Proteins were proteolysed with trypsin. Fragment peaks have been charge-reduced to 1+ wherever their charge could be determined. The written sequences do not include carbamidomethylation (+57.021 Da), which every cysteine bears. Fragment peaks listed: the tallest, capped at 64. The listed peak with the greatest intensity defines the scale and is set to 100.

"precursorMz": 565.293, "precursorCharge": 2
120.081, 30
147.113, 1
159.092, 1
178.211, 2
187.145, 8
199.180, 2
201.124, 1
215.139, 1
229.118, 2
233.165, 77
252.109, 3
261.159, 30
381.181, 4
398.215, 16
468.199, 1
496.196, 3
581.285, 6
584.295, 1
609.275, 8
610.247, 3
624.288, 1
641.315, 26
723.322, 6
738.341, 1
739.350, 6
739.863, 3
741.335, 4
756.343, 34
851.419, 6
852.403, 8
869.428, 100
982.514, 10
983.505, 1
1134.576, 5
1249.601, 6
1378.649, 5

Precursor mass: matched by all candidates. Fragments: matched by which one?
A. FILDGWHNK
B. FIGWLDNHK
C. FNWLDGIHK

A; FILDGWHNK. Ion types: b and y; matched: 8 for A, 5 for B and 2 for C.

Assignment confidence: very high
Annotation:
147.113	y1
398.215	y3
584.295	y4
641.315	y5
756.343	y6
982.514	y8
261.159	b2
869.428	b7
624.288	y5-NH3
852.403	y7-NH3
851.419	b7-H2O
233.165	a2
201.124	LD-CO internal
229.118	LD internal
252.109	HN internal
496.196	DGWH internal
120.081	immonium F
159.092	immonium W